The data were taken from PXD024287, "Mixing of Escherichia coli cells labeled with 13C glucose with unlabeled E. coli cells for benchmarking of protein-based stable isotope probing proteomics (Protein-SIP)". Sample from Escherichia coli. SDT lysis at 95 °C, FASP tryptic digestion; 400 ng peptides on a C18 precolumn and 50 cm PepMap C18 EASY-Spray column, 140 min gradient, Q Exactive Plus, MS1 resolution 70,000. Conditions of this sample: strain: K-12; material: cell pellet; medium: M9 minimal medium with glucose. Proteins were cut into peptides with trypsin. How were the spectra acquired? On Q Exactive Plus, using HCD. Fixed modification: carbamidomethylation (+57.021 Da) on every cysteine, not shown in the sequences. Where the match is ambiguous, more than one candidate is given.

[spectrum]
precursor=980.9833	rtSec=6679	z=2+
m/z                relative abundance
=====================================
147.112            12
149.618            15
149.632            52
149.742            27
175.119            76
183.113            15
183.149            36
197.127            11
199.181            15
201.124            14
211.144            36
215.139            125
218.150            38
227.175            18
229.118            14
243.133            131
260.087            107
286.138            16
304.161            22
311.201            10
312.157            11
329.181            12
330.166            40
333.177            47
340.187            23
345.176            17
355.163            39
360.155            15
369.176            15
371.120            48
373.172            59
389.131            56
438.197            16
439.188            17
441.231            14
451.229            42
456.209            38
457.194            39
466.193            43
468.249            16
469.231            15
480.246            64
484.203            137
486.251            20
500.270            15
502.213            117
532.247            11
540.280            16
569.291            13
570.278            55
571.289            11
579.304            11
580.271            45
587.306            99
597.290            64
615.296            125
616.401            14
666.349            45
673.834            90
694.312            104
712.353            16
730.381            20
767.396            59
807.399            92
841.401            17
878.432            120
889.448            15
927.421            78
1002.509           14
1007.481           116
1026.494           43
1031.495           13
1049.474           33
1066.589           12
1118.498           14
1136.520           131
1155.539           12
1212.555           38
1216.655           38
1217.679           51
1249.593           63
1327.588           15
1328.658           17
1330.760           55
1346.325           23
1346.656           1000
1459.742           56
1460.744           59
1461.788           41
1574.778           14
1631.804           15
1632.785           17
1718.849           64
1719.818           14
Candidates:
- LESGDLPLEEALNEFER (99%)
Molecular formula: C85H133N21O32; Error: +4.8 ppm; Share of listed intensity explained: 69%; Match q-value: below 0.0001; Neutral mass: 1959.952 Da; Stretches of unproven order: L1-E2
Labelled peaks:
175.119  y1
304.161  y2
451.229  y3
580.271  y4
694.312  y5
807.399  y6
878.432  y7
1007.481  y8
1136.520  y9
1249.593  y10
1346.656  y11
673.834  y11 2+
1459.742  y12
730.381  y12 2+
1574.778  y13
1631.804  y14
243.133  b2
330.166  b3
502.213  b5
615.296  b6
712.353  b7
1118.498  y9-H2O
1328.658  y11-H2O
312.157  b3-H2O
369.176  b4-H2O
484.203  b5-H2O
597.290  b6-H2O
215.139  a2
587.306  a6
183.149  internal LP-CO
201.124  internal DL-CO
211.144  internal LP
229.118  internal DL
260.087  internal SGD
286.138  internal GDL
340.187  internal PLE
373.172  internal SGDL
389.131  internal ESGD
469.231  internal PLEE
1460.744  y12 isotope